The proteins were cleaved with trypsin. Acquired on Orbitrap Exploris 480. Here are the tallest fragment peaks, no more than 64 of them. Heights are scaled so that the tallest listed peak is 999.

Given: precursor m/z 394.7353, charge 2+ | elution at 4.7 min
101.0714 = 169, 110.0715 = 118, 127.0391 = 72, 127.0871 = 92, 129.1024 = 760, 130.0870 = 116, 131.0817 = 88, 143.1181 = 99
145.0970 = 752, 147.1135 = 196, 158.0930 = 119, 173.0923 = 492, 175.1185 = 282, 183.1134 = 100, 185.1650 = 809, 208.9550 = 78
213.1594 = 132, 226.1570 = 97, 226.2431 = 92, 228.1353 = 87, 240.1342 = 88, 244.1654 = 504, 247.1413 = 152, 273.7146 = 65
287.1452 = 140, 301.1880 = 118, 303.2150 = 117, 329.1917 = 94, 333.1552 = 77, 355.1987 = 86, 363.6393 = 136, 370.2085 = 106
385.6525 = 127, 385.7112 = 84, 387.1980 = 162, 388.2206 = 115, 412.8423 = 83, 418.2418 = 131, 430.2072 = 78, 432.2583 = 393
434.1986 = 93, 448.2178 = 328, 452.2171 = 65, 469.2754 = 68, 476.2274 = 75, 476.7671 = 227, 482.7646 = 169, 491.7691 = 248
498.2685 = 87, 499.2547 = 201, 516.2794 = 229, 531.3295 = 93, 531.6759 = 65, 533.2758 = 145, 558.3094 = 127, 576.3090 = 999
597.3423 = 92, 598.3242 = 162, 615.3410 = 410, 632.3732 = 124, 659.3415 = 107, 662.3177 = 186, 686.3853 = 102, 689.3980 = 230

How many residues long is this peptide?
7 residues.

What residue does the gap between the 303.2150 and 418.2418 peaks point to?
Between the peaks lies a gap of 115.0268, matching asparagine (N) with deamidation, for which the residue mass is 115.0269.

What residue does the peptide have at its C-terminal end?
It is lysine (K).

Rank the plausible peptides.
VIGTN[Deamidated]RK (confidence 0.85)

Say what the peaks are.
576.31,y5
185.17,a2
129.10,y1-H2O
689.40,y6
147.11,y1
213.16,b2
418.24,y3
558.31,y5-H2O
303.22,y2
130.09,y1-NH3
430.21,int(GTN[Deamidated]R)

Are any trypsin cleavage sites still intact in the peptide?
1: after R6.

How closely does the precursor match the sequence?
Theoretical m/z 394.7349; mass error +1.1 ppm.